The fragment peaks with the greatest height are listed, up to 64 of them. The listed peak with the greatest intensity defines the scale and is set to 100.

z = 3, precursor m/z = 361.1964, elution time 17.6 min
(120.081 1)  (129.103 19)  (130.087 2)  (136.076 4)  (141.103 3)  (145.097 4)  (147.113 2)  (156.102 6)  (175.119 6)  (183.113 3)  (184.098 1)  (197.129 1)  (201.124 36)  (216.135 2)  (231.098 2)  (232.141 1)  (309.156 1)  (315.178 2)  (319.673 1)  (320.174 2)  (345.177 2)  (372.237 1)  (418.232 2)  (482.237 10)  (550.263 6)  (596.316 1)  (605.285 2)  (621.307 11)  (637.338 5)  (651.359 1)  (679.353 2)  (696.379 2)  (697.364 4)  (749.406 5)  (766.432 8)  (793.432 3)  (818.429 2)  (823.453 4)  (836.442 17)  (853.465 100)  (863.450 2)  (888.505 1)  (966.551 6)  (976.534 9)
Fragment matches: 175.119: y1 | 232.141: y2 | 482.237: y4 | 319.673: y5 2+ | 766.432: y6 | 853.465: y7 | 966.551: y8 | 621.307: y5-NH3 | 749.406: y6-NH3 | 836.442: y7-NH3 | 418.232: y7-H2O 2+ | 201.124: a2 | 216.135: int SK | 320.174: int RY | 372.237: int SKR | 136.076: Y immonium
Candidate sequences:
1. DISKRYSGR: 0.99
Mods: none
Elemental formula: C45H76N16O15
Mass error: -0.2 ppm
Bonds covered: 7 of 8
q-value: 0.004
Protein: CDK5 regulatory subunit-associated protein 3 (CDK5RAP3, Q96JB5)
Protein positions: 489-497
Organism: Homo sapiens
Observed mass: 1080.567 Da
Order taken from the database: Y6-S7

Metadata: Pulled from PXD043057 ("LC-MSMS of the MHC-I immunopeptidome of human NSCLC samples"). The sample was taken from Homo sapiens. Conditions of this sample: material: lung tumor tissue; clinical group: non-small cell lung carcinoma; extract: MHC class I immunoprecipitation (W6/32), eluted peptides. Protease treatment was omitted before the peptides were measured. Instrument | orbitrap.